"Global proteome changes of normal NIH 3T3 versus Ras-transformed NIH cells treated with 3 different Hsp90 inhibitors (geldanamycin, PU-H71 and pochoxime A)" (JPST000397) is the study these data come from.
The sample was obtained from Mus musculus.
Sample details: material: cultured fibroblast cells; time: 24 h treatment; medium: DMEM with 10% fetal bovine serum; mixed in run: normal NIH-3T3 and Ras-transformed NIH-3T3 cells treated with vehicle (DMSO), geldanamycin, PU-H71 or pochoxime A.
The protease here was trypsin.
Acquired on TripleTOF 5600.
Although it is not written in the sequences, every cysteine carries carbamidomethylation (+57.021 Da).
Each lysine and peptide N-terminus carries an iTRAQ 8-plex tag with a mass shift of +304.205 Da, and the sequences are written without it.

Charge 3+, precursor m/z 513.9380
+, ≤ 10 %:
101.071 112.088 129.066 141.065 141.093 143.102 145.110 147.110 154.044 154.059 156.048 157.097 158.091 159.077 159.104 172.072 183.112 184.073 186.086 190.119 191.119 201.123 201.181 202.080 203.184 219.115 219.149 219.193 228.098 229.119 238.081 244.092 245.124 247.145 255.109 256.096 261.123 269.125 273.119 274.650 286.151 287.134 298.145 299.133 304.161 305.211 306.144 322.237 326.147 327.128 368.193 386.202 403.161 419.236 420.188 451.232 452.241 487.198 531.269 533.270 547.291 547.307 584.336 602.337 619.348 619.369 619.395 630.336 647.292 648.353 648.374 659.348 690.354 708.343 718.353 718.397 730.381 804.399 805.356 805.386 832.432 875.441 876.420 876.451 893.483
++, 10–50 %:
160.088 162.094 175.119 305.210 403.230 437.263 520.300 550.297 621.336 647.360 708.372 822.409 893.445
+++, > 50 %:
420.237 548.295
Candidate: DQVANSAFVER - almost certain, 99%
PTMs: only the fixed ones | Molecular formula: C59[13C]7H106N19[15N]O22 | Precursor mass error: -4.8 ppm | Explained intensity: 70% | Cleavages seen: 10 of 10 | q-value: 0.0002 | Protein match: Heat shock protein HSP 90-alpha (Hsp90aa1, P07901) | Location: 501-511 | Species: Mus musculus | Order not fixed by the main ion series: none
Explained peaks: y1 175.119 | y2 304.161 | y3 403.230 | y4 550.297 | y5 621.336 | y6 708.372 | y7 822.409 | y8 893.445 | b1 420.237 | b2 548.295 | b3 647.360 | b4 718.397 | b5 832.432 | y1-NH3 158.091 | y2-H2O 286.151 | y2-NH3 287.134 | y3-NH3 386.202 | y4-NH3 533.270 | y6-H2O 690.354 | y7-H2O 804.399 | y7-NH3 805.386 | y8-H2O 875.441 | y8-NH3 876.420 | b2-NH3 531.269 | b3-NH3 630.336 | a2 520.300 | a3 619.369 | internal SA-H2O 141.065 | internal SA 159.077 | internal NS-H2O 184.073 | internal AN 186.086 | internal AF-CO 191.119 | internal VE-CO 201.123 | internal NS 202.080 | internal AF 219.115 | internal FV-CO 219.149 | internal VE 229.119 | internal FV 247.145 | internal ANS-H2O 255.109 | internal ANS 273.119 | internal SAF 306.144 | internal NSAF 420.188 | imm. Q 101.071 | imm. R-NH3 112.088 | cleaved tag 305.211